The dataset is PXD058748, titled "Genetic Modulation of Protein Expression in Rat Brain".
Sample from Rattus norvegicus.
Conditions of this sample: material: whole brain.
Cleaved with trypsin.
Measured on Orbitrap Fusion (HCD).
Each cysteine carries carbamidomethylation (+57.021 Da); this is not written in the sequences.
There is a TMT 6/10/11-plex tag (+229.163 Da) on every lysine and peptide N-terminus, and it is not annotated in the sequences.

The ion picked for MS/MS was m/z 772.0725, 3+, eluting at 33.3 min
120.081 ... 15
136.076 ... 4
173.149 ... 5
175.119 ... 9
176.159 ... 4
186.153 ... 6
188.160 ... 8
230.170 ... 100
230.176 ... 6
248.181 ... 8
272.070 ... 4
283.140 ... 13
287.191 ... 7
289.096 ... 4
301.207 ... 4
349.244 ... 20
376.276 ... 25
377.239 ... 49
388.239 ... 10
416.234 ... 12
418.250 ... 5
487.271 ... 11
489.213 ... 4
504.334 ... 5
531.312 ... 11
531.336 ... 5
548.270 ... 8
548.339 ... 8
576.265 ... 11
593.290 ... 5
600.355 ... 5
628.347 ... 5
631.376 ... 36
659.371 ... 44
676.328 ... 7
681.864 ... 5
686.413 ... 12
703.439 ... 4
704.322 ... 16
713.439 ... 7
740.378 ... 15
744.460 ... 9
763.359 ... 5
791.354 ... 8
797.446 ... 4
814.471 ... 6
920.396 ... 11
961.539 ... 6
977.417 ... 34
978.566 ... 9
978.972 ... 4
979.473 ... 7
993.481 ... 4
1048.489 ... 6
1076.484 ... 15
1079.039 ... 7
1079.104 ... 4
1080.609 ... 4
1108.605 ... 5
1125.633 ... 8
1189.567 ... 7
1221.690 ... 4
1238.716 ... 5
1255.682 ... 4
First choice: GECQSEGVLFFQGNRK
Certainty: 99%
Lower-ranked matches: none
Error: +0.7 ppm | Backbone bonds with an ion: 12 of 15 | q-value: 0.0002 | Observed mass: 2313.196 Da
Marked peaks:
230.170: intact tag
977.417: b(7)
376.276: y(1)
704.322: b(4)
1076.484: b(8)
120.081: F immonium
416.234: b(2)
686.413: y(4)-NH3
576.265: b(3)
920.396: b(6)
388.239: a(2)
978.566: y(6)
791.354: b(5)
1125.633: y(7)
548.270: a(3)
1189.567: b(9)
287.191: b(1)
676.328: a(4)
961.539: y(6)-NH3
1048.489: a(8)
814.471: y(5)-NH3
1108.605: y(7)-NH3
1238.716: y(8)
763.359: a(5)
703.439: y(4)
1221.690: y(8)-NH3